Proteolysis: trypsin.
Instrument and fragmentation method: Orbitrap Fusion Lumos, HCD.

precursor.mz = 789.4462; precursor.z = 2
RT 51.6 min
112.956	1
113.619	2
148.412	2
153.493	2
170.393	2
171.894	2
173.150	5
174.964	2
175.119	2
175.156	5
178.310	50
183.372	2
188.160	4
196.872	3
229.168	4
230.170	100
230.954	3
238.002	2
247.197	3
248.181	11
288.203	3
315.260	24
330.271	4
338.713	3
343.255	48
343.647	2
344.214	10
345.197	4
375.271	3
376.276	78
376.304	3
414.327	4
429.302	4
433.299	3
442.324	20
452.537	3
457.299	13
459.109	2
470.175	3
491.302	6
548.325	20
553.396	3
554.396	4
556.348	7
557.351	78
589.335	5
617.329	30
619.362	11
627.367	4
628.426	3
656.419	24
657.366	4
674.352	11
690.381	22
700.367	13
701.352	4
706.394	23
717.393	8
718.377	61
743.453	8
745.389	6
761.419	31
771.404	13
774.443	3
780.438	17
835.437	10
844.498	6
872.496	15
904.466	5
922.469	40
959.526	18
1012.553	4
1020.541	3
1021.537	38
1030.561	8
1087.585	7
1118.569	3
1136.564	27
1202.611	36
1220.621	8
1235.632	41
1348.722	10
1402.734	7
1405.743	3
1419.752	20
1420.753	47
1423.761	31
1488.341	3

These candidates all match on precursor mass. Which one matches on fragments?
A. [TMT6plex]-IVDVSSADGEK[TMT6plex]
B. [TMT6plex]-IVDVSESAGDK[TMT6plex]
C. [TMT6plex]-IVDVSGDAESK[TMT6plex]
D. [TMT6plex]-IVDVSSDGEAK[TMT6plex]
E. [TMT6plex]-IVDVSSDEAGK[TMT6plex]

Candidate B. Match counts for b and y ions: 12 for A, 20 for B, 12 for C, 12 for D and 13 for E.

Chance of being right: 99%
Peaks accounted for: [(376.276, "y1"), (491.302, "y2"), (548.325, "y3"), (619.362, "y4"), (706.394, "y5"), (835.437, "y6"), (922.469, "y7"), (1021.537, "y8"), (1136.564, "y9"), (1235.632, "y10"), (343.255, "b1"), (442.324, "b2"), (557.351, "b3"), (656.419, "b4"), (743.453, "b5"), (872.496, "b6"), (959.526, "b7"), (1030.561, "b8"), (1087.585, "b9"), (1202.611, "b10"), (904.466, "y7-H2O"), (1012.553, "b8-H2O"), (315.260, "a1"), (414.327, "a2"), (628.426, "a4"), (844.498, "a6"), (780.438, "precursor-H2O 2+"), (230.170, "tag ion")]